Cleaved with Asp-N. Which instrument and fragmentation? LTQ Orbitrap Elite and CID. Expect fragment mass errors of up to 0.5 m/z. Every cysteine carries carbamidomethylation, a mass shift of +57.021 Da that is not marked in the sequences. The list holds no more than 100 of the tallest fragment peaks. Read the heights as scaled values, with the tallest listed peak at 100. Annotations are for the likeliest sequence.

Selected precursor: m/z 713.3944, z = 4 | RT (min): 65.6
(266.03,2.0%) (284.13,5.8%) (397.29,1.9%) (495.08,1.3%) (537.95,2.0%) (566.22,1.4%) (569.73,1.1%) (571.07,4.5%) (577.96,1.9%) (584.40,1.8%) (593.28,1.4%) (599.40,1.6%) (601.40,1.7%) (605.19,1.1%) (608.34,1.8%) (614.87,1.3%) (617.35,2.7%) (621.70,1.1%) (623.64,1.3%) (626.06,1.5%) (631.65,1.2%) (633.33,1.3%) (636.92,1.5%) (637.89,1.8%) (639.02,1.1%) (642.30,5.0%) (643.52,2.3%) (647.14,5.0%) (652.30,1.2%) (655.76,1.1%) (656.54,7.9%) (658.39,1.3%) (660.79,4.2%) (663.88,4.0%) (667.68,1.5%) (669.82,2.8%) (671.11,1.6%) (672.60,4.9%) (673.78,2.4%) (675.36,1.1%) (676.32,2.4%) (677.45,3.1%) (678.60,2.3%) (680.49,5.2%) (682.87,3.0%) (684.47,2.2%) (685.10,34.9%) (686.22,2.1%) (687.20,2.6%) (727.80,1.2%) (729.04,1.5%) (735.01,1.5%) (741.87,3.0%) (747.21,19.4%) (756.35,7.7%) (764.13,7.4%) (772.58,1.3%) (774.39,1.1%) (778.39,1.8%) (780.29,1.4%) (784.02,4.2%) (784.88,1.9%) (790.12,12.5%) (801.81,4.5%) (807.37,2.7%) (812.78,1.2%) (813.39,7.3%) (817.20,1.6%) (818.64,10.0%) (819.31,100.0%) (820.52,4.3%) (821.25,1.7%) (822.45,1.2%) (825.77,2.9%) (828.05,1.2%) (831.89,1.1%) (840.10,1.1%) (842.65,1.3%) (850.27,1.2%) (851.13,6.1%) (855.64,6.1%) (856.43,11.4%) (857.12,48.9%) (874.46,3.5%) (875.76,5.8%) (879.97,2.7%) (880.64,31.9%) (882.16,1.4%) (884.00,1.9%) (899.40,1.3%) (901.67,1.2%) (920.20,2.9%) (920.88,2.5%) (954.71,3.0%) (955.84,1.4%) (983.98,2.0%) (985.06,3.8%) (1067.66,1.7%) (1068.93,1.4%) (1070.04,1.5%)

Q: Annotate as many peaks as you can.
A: 855.64 (y15++); 920.20 (y16++ +E); 790.12 (y21+++); 880.64 (y24+++ +ALS); 284.13 (b3 +DPA); 856.43 (a9)

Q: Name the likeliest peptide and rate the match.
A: DPALSETGIKEAKLGGERLKSRGYKF
Est. probability: 0.99
Close rivals: nothing close

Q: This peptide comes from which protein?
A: Phosphoglycerate mutase (gpm1, P36623), residues 31 to 56.

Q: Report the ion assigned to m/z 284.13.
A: The ion at m/z 284.13 is b3, corresponding to the first 3 residues (DPA), charge 1+.

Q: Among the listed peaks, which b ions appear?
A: b3.